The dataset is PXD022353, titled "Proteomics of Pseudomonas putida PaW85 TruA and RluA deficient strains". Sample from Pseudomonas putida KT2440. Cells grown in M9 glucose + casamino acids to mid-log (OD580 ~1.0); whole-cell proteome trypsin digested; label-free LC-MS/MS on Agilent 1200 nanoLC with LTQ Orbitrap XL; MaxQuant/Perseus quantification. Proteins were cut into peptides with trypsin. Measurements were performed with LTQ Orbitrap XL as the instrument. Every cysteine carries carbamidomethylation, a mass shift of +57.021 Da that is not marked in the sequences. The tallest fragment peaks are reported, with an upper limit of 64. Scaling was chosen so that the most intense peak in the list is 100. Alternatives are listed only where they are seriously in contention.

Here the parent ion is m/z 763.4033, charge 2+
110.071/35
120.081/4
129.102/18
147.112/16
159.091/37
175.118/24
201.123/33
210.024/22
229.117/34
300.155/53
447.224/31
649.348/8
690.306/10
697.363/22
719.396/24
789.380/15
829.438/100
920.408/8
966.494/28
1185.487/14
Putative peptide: DIAFLHPGQEATVK, probability 0.90
Modifications: none
Error: -1.0 ppm
Matched intensity: 71%
Cleavages seen: 6 of 13
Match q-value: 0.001
Source protein: Membrane fusion protein (MFP) family protein (PP_0166, Q88RG4)
Position in protein: 355-368
Protein's organism: Pseudomonas putida
Precursor neutral mass: 1524.792 Da
Explained peaks:
110.071/35 H immonium
120.081/4 F immonium
129.102/18 y1-18
147.112/16 y1
159.091/37 n/a
175.118/24 n/a
201.123/33 a2
210.024/22 n/a
229.117/34 b2
300.155/53 b3
447.224/31 b4
649.348/8 y12^2
690.306/10 n/a
697.363/22 b6
719.396/24 n/a
789.380/15 n/a
829.438/100 y8
920.408/8 n/a
966.494/28 y9
1185.487/14 n/a